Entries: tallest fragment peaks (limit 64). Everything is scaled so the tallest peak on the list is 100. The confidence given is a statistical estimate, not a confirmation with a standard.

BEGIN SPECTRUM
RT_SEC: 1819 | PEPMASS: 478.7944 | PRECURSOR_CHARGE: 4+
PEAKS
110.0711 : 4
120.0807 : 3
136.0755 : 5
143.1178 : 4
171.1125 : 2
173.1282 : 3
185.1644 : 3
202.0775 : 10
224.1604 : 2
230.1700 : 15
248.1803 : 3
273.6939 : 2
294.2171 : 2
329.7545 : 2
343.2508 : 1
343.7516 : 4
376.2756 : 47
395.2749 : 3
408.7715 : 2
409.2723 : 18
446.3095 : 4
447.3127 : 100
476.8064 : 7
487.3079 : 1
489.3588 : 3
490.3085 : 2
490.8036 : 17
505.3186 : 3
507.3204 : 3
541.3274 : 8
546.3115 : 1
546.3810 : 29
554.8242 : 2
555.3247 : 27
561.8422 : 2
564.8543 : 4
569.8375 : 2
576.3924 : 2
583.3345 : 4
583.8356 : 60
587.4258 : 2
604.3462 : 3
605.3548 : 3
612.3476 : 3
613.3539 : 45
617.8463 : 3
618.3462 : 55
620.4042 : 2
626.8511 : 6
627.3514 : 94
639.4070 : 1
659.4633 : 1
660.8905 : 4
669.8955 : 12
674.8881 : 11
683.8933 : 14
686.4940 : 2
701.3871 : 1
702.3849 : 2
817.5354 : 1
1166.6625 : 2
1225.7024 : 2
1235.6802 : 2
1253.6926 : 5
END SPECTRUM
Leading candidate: [TMT6plex]-K[TMT6plex]VMYEGSLVAK[TMT6plex]
Confidence in the match: high
PTMs: a TMT 6/10/11-plex tag on the N-terminus, a TMT 6/10/11-plex tag on K1 and a TMT 6/10/11-plex tag on K11
Chemical formula: C79[13C]12H153N16[15N]3O22S
Mass error: +0.7 ppm
Intensity explained: 76%
Bonds covered: 10 of 10
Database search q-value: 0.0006
Observed mass: 1911.148 Da
Peak assignments:
  447.31 y2
  627.35 b7++
  583.84 b6++
  618.35 b7-H2O++
  376.28 y1
  546.38 y3
  555.32 b5++
  409.27 b3++
  490.80 b4++
  230.17 tag ion
  683.89 b8++
  674.89 b8-H2O++
  136.08 imm. Y
  1253.69 b7
  343.75 b2++
  143.12 internal-VA-CO
  171.11 internal-VA
  224.16 y2++
  294.22 b1++
  587.43 b1
  1235.68 b7-H2O
  273.69 y3++
  1225.70 a7
  1166.66 b6
  686.49 b2
  817.54 b3
  659.46 y4

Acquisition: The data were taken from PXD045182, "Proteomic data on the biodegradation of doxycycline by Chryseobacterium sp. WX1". Sample source (organism): Chryseobacterium sp. P567. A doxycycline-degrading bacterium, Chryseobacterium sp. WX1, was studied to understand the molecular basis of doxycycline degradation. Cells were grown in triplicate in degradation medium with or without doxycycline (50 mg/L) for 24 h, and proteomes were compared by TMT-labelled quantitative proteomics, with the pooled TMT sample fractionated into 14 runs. Experimental condition: strain: WX1; material: cells; time: 24 h; medium: doxycycline degradation medium. The digest was prepared with trypsin. How were the spectra acquired? On Orbitrap Exploris 480, using HCD.